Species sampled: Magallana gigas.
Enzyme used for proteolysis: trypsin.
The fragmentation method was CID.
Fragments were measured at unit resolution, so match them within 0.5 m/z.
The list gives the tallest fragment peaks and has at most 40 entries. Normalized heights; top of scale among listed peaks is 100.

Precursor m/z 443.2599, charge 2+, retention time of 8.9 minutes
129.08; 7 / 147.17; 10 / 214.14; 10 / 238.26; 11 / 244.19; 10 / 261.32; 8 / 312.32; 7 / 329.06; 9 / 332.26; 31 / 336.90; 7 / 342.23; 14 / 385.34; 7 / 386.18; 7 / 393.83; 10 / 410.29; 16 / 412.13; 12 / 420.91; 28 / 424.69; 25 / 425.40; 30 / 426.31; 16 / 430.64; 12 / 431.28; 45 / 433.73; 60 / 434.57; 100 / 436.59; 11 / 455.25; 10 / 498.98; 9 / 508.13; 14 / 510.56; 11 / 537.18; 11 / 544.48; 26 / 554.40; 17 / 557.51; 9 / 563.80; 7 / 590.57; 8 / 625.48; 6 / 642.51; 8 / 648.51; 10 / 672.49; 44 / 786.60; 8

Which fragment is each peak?
* 129.08 = y1-H2O
* 147.17 = y1
* 214.14 = b2
* 244.19 = y2-NH3
* 261.32 = y2
* 332.26 = y3
* 336.90 = y6++
* 342.23 = b3
* 393.83 = y7++
* 431.28 = y4
* 434.57 = prec-H2O++
* 455.25 = b4
* 544.48 = y5
* 554.40 = b5
* 625.48 = b6
* 672.49 = y6
* 786.60 = y7

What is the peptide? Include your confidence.
VNQIVANK (confidence 99%)

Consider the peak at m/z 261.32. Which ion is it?
At m/z 261.32 the ion is y2, which denotes the last 2 residues (NK), charge 1+.

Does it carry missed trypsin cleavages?
No missed cleavages.

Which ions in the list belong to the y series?
y1, y2, y3, y4, y5, y6 and y7.